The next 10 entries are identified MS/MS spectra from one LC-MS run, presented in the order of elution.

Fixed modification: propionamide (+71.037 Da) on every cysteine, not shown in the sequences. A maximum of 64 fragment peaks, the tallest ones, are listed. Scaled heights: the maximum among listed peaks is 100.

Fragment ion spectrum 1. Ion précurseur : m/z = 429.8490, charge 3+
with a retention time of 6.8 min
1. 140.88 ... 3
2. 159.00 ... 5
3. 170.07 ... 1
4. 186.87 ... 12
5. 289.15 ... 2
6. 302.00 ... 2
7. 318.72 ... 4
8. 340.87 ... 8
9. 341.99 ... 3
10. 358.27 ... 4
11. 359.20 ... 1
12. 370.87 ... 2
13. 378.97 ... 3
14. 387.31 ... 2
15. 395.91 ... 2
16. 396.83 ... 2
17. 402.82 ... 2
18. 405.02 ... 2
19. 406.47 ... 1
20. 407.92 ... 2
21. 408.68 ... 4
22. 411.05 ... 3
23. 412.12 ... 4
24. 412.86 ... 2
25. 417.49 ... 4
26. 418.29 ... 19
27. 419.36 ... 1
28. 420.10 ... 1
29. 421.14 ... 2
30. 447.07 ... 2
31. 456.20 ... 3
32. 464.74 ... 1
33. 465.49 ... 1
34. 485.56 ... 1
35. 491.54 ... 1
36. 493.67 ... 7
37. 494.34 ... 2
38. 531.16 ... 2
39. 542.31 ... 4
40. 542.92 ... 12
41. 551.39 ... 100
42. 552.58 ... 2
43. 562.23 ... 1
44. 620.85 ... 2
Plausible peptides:
- GEDGHNM(ox)NGAAAK - 98%
Modifications: oxidation on M7
Theoretical neutral mass: 1286.5310 Da
Fragment annotation: 159.00 -> a2; 186.87 -> b2; 378.97 -> b7^2; 493.67 -> y10^2; 551.39 -> y11^2

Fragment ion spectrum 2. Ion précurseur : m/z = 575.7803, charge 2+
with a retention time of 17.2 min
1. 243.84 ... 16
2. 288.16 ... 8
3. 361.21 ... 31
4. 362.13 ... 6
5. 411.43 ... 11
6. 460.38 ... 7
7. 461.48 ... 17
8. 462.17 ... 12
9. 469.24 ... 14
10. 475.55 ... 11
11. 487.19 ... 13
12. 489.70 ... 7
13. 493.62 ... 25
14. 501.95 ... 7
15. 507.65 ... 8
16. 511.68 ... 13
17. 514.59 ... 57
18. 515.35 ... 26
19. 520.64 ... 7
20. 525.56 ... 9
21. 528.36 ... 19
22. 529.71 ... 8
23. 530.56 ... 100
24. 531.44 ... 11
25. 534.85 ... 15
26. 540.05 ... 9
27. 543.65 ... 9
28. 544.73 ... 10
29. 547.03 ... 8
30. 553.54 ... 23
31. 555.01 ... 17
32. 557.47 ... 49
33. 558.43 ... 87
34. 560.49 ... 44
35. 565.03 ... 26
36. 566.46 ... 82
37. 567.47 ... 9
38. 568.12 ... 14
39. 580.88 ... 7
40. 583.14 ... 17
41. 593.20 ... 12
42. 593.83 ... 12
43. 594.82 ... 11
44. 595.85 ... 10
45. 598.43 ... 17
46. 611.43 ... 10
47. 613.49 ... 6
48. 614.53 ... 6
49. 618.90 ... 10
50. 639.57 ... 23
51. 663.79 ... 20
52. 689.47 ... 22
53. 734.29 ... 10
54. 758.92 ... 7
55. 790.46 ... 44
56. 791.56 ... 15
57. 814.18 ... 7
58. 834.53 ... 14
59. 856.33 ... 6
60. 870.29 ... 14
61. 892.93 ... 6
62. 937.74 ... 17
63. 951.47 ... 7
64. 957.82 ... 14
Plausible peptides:
- M(ox)NVTGSQELR - 95%
Modifications: oxidation on M1
Theoretical neutral mass: 1149.5448 Da
Fragment annotation: 288.16 -> y2; 361.21 -> b3; 362.13 -> b3 iso1; 462.17 -> b4; 528.36 -> y4-NH3; 566.46 -> precursor-H2O^2; 614.53 -> y5-H2O; 689.47 -> y6; 734.29 -> b7; 790.46 -> y7; 791.56 -> y7 iso1

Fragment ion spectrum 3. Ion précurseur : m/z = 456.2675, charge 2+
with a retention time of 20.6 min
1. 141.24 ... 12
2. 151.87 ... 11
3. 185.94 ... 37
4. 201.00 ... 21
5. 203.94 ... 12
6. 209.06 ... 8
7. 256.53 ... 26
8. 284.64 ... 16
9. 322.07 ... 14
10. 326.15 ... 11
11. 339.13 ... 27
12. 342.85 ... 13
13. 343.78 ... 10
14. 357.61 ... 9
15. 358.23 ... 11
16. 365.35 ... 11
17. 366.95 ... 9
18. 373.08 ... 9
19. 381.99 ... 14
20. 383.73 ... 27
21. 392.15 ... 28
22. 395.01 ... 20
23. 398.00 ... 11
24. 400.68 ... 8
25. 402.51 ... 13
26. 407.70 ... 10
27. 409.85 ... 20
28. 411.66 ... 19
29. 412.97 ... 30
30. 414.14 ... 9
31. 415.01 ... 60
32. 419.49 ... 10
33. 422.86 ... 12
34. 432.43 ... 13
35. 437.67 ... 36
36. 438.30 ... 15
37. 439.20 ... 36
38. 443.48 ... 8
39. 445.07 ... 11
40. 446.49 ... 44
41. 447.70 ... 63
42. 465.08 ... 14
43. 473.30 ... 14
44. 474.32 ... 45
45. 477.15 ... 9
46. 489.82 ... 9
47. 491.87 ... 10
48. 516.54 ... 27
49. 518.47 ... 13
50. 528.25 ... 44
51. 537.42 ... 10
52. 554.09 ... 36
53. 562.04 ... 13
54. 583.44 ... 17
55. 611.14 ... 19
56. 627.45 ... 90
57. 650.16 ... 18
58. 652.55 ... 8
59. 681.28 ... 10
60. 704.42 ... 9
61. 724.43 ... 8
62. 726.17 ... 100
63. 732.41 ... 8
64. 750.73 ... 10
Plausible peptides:
- GQVVAVGPGK - 98%
Modifications: none
Theoretical neutral mass: 910.5236 Da
Fragment annotation: 185.94 -> b2; 203.94 -> y2; 366.95 -> b4-NH3; 528.25 -> y6; 554.09 -> b6; 611.14 -> b7; 627.45 -> y7; 726.17 -> y8

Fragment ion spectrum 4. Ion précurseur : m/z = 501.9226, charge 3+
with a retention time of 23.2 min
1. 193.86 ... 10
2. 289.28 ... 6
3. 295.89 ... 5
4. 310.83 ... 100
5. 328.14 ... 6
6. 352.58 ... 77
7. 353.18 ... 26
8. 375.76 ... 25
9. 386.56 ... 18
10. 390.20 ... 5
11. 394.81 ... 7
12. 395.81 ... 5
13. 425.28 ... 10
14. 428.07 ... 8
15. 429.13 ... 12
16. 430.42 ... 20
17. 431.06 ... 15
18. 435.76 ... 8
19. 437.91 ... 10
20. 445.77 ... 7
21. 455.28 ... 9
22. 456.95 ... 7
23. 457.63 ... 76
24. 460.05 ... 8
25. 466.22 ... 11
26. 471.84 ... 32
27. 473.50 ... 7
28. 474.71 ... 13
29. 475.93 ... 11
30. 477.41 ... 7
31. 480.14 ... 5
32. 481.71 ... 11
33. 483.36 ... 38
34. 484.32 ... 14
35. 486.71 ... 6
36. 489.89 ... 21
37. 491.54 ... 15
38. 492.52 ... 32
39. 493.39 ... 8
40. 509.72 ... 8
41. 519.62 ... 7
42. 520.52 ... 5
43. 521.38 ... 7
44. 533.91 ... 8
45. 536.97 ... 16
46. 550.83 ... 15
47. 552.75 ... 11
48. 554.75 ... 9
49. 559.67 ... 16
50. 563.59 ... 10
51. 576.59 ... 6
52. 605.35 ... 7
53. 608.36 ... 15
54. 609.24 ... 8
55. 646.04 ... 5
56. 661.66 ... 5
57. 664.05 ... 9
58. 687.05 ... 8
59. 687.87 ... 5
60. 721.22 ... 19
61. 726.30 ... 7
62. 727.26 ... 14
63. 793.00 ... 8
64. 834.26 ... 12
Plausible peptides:
- IYTSGAASPAQAPNR - 90%
Modifications: none
Theoretical neutral mass: 1502.7478 Da
Fragment annotation: 193.86 -> y3^2; 289.28 -> y2; 550.83 -> b12-H2O^2; 559.67 -> b12^2; 608.36 -> b13^2

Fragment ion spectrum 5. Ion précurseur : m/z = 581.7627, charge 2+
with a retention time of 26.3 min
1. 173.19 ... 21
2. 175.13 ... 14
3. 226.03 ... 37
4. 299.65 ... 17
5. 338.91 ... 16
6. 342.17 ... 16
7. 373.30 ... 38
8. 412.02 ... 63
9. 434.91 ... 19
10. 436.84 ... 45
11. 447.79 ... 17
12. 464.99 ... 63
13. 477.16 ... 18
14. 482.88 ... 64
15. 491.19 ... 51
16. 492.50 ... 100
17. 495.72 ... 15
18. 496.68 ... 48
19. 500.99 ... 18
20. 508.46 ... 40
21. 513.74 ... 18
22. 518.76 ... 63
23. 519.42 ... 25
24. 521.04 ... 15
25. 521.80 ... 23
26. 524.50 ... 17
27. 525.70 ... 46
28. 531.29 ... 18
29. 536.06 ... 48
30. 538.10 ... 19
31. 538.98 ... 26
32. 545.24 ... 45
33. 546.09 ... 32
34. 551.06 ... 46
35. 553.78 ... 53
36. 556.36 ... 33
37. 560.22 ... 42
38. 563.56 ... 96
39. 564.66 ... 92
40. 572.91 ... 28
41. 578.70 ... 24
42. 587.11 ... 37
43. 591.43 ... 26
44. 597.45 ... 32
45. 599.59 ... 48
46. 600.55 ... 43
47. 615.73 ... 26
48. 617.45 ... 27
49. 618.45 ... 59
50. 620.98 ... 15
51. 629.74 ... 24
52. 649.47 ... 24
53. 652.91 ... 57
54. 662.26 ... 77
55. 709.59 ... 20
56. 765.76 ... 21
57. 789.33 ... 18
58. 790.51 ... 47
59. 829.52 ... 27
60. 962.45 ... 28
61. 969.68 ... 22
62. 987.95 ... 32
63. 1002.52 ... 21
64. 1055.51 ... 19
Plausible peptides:
- EAGDGAAVDAMR - 98%
Modifications: none
Theoretical neutral mass: 1161.5084 Da
Fragment annotation: 173.19 -> a2; 175.13 -> y1; 373.30 -> b4; 492.50 -> y4; 572.91 -> precursor-H2O^2; 591.43 -> y5; 662.26 -> y6; 790.51 -> y8; 962.45 -> y10

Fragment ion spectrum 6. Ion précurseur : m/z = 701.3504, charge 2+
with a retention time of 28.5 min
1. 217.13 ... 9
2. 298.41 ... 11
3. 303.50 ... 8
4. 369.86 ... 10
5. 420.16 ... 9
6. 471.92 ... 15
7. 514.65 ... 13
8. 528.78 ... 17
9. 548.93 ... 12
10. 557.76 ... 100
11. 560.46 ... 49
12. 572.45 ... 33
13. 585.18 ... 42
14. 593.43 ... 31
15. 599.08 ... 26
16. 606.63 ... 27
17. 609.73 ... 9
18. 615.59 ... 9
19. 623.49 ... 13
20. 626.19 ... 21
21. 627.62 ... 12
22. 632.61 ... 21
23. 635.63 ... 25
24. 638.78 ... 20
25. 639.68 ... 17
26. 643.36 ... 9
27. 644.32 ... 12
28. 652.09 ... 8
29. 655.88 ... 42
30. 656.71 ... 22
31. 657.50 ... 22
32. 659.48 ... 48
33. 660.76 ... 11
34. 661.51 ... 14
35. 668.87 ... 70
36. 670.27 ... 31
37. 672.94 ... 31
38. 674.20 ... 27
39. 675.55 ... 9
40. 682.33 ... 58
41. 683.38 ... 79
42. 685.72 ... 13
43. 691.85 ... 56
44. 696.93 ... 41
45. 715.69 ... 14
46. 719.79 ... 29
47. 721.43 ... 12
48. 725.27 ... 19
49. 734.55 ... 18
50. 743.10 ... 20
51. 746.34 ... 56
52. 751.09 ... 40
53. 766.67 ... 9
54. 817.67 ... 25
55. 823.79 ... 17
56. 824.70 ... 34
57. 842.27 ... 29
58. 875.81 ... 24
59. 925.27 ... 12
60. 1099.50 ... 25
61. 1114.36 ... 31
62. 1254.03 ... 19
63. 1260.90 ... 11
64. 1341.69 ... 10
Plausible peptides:
- SEAPEAASVTGVQR - 99%
Modifications: none
Theoretical neutral mass: 1400.6896 Da
Fragment annotation: 217.13 -> b2; 557.76 -> y11^2; 560.46 -> y5; 585.18 -> b6; 593.43 -> y12^2; 659.48 -> y6; 691.85 -> precursor-H2O^2; 725.27 -> b8-H2O; 743.10 -> b8; 746.34 -> y7; 842.27 -> b9; 925.27 -> b10-H2O; 1099.50 -> b12; 1114.36 -> y11

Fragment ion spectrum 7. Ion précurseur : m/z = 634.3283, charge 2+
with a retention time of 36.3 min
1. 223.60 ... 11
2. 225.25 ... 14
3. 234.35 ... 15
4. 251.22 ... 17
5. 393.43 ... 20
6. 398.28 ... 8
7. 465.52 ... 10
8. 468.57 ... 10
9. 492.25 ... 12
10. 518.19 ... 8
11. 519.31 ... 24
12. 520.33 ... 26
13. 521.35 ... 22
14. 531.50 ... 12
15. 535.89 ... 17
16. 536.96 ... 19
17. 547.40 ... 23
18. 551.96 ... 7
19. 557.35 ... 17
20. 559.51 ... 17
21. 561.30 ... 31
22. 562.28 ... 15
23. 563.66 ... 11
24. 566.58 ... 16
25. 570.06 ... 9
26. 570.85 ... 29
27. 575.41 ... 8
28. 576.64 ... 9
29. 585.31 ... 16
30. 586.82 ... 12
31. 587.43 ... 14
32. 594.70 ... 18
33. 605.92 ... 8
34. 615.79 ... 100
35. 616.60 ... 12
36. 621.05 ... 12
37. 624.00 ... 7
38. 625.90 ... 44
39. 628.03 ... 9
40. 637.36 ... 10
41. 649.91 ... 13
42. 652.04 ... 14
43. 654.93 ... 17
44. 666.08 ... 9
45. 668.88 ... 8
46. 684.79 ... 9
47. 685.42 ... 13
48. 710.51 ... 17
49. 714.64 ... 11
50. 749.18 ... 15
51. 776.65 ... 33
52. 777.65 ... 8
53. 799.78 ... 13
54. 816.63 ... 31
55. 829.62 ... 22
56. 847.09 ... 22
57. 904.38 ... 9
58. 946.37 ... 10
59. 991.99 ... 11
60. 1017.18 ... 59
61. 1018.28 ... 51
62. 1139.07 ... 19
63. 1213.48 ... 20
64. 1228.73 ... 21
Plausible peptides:
- HIAVAEAYHEK - 90%
Modifications: none
Theoretical neutral mass: 1266.6357 Da
Fragment annotation: 251.22 -> b2; 492.25 -> b5; 561.30 -> b10^2; 621.05 -> b6; 776.65 -> y6; 777.65 -> y6 iso1; 946.37 -> y8; 1017.18 -> y9

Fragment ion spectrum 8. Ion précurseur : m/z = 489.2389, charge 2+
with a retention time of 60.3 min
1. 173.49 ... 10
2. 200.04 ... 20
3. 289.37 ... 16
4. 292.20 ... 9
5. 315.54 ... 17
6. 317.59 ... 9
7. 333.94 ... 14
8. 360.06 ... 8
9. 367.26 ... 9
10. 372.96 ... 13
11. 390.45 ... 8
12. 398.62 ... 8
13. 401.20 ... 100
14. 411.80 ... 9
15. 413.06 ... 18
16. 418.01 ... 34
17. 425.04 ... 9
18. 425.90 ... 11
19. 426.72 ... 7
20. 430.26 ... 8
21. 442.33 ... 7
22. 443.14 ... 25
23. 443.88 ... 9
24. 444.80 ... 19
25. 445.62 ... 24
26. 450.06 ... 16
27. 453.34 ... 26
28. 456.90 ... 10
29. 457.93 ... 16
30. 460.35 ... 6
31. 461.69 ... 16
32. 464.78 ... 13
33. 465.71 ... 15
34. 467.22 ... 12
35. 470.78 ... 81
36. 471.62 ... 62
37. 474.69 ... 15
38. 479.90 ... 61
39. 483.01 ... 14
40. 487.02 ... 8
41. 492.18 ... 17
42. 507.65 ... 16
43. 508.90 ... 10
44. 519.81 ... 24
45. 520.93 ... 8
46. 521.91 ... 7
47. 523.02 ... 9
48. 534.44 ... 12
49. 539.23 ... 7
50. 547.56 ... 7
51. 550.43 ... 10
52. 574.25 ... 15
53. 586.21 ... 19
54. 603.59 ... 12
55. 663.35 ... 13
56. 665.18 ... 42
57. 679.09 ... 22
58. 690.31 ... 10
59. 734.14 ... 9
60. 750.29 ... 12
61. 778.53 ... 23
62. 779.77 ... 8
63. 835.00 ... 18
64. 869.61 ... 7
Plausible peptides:
- AAGLDM(ox)DIR - 99%
Modifications: oxidation on M6
Theoretical neutral mass: 976.4648 Da
Fragment annotation: 200.04 -> b3; 418.01 -> y7^2; 479.90 -> precursor-H2O^2; 665.18 -> y5; 690.31 -> b7

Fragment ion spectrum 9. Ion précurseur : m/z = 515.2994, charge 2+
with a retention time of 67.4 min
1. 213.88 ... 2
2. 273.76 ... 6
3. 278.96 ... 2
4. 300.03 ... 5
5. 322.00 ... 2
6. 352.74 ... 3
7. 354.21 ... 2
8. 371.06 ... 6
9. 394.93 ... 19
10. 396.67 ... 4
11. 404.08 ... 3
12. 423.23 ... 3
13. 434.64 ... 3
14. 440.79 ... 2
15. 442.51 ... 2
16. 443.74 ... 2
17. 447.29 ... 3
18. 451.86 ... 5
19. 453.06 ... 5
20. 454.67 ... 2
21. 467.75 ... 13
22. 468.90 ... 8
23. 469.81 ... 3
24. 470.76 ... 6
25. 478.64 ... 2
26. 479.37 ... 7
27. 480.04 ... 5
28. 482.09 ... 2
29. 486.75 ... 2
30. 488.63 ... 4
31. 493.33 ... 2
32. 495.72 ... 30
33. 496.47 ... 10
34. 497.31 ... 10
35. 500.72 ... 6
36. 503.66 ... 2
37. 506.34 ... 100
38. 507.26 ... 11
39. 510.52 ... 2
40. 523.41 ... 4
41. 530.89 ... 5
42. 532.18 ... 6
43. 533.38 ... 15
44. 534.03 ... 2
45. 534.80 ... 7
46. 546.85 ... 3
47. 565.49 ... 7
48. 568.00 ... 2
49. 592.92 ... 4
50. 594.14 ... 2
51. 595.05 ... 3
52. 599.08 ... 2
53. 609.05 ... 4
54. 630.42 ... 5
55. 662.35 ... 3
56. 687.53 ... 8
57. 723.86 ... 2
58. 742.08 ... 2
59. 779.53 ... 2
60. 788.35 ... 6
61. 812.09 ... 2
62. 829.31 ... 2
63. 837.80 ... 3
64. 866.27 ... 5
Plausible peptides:
- QITGILDAAK - 95%
Modifications: none
Theoretical neutral mass: 1028.5866 Da
Fragment annotation: 394.93 -> y8^2; 506.34 -> precursor-H2O^2; 630.42 -> y6; 687.53 -> y7

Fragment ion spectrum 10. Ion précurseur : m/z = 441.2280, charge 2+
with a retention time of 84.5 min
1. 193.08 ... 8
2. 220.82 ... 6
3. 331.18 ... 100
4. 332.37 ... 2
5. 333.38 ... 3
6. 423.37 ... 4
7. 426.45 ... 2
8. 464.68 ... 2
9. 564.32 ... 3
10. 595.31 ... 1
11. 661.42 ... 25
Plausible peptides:
- GYPFELR - 90%
Modifications: none
Theoretical neutral mass: 880.4443 Da
Fragment annotation: 193.08 -> a2; 331.18 -> y5^2; 564.32 -> y4; 661.42 -> y5

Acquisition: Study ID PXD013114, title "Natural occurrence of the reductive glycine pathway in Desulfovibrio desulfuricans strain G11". Sample source (organism): Desulfovibrio falkowii. Sample conditions: strain: G11 (DSM 7057); material: cells; medium: heterotrophic (acetate/H2/CO2/sulphate); time: late exponential phase. Proteolytic enzyme: trypsin. The fragmentation method was CID, and the measurements were made on LTQ Orbitrap. Fragment m/z values are accurate only to about 0.5.